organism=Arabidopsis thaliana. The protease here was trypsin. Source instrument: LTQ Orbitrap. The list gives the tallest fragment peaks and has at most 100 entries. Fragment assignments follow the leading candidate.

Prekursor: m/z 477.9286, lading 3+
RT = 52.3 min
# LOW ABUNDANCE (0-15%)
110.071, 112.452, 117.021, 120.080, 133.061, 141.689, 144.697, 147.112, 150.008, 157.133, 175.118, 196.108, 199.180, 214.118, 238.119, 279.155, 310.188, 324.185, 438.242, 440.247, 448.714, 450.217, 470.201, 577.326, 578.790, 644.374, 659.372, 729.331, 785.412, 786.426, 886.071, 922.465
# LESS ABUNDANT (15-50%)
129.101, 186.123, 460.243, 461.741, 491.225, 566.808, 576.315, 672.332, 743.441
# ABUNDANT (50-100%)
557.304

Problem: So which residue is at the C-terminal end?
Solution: Arginine, symbol R.

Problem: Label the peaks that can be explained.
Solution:
mz,ion
175.118,y1
460.243,y4
557.304,y5
279.155,y5(2+)
672.332,y6
785.412,y7
922.465,y8
461.741,y8(2+)
566.808,y10(2+)
659.372,y12(2+)
324.185,b6(2+)
438.242,b8(2+)
186.123,GK internal
576.315,PLHLD internal
110.071,immonium H

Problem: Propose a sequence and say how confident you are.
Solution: NGKPLHLDPGLDR - secure, 99%

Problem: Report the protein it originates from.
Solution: Histone deacetylase HDT3 (HDT3, Q9LZR5), residues 10 to 22; the same sequence is also encoded elsewhere (other genes: 2).